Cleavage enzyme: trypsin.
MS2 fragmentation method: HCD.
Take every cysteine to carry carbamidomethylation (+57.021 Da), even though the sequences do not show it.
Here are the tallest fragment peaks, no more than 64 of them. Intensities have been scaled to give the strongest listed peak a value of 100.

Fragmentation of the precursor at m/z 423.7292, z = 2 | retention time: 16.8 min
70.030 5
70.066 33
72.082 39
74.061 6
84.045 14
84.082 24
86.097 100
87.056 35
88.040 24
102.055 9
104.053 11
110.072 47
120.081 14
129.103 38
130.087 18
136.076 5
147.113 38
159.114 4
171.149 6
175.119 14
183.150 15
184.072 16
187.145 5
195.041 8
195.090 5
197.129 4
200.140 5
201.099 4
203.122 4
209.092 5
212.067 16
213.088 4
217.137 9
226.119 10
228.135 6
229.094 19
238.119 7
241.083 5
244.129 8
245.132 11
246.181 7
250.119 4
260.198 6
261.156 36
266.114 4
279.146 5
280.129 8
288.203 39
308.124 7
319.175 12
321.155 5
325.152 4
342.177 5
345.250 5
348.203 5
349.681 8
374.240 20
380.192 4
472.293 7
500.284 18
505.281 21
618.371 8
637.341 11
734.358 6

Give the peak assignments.
147.113 y1, 261.156 y2, 374.240 y3, 505.281 y4, 618.371 y5, 229.094 b2, 342.177 b3, 129.103 y1-18, 130.087 y1-17, 244.129 y2-17, 212.067 b2-17, 325.152 b3-17, 87.056 a1, 201.099 a2, 84.082 K-17 immonium, 86.097 L/I immonium, 104.053 M immonium

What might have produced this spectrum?
NNLMINK
P(correct): 99%